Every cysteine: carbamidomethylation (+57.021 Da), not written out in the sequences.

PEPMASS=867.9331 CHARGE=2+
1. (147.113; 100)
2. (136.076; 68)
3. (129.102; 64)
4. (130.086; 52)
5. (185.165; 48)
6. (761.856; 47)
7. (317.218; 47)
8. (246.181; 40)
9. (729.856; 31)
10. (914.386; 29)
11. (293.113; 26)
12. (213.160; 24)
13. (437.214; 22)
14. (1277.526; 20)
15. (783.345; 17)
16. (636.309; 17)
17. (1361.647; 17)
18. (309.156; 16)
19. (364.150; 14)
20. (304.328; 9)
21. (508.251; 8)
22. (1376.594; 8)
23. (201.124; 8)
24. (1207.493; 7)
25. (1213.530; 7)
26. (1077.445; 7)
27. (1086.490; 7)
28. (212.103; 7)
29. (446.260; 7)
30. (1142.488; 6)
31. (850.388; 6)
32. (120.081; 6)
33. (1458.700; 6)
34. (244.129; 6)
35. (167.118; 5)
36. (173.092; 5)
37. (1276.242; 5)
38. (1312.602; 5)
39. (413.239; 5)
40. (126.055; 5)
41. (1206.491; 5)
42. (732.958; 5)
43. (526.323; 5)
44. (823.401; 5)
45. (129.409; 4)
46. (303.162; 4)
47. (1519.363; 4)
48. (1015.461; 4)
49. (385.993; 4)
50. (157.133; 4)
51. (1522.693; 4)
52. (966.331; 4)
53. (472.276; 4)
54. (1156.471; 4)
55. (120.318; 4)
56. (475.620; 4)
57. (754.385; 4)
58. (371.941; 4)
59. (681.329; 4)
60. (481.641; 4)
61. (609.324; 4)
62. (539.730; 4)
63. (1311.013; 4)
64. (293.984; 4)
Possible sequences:
1. IVPPNQAQM(ox)MYEAVK, probability 60%
2. IVPPNQAQMM(ox)YEAVK, probability 40%
Fragment annotation, taking the likeliest candidate: y1-H2O (129.102); y1-NH3 (130.086); Imm-Y (136.076); y1 (147.113); a2 (185.165); int PN (212.103); b2 (213.160); y2 (246.181); int YE (293.113); int PPN (309.156); y3 (317.218); int YEA (364.150); int PPNQ (437.214); y4 (446.260); int PPNQA (508.251); y5 (609.324); int PPNQAQ (636.309); y13-CH4SO^2 (729.856); y13^2 (761.856); y7-CH4SO (823.401); y8 (1015.461); y9 (1086.490); y12-CH4SO (1361.647); y13-CH4SO (1458.700); y13 (1522.693)

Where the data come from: Proteolysis was carried out with trypsin. Source instrument: Q Exactive.